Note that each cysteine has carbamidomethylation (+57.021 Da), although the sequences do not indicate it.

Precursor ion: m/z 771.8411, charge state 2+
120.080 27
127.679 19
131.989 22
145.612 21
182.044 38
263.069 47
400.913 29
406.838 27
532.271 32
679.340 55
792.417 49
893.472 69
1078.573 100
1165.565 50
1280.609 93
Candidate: DM[+15.9949]DSGQTLFEVER
Confidence in the match: 99%
Modifications: oxidation on M2
Elemental formula: C63H99N17O26S
Theoretical neutral mass: 1541.6668 Da
Error: +0.6 ppm
Matched intensity: 55%
Bonds covered: 5 of 12
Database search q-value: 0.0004
Observed mass: 1541.668 Da
Peaks accounted for: y11 1280.609 | y7 893.472 | y5 679.340 | y6 792.417 | b2 263.069 | y4 532.271 | immonium F 120.080

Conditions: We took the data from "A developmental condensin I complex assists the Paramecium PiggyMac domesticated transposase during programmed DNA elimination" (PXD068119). Organism: Paramecium tetraurelia. Protease for the digest: trypsin. Measured on timsTOF Pro 2.